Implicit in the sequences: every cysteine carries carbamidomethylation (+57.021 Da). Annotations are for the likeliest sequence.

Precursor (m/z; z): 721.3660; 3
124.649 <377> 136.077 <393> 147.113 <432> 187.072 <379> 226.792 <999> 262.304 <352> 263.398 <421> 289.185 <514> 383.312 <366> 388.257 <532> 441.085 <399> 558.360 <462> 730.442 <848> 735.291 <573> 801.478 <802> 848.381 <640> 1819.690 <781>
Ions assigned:
147.113: y1
289.185: y3
388.257: y4
558.360: y6
730.442: y8
801.478: y9
735.291: b6
848.381: b7
187.072: internal-AD
136.077: imm. Y
Interpretation: QEYDQALADAQQATAAVVAAK
Confidence in the match: 90%
Close rivals: none found
PTMs: none
Calculated mass: 2161.0651 Da
Measured neutral mass: 2161.076 Da
Order not shown by the fragments: Q1-A6, A8-Q12, T14-A15, A16-V17

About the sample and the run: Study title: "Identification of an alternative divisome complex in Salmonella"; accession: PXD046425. The sample analysed here came from Salmonella enterica subsp. enterica serovar Typhimurium str. SL1344. The sample: strain: SL1344; material: membrane protein pull-down; genotype: deletion of PBP3SAL; medium: LB pH 4.6; time: mid-exponential phase; extract: NP-40 solubilised membrane proteins. Protein cleavage by trypsin. What were the spectra measured on? Orbitrap Exploris 240.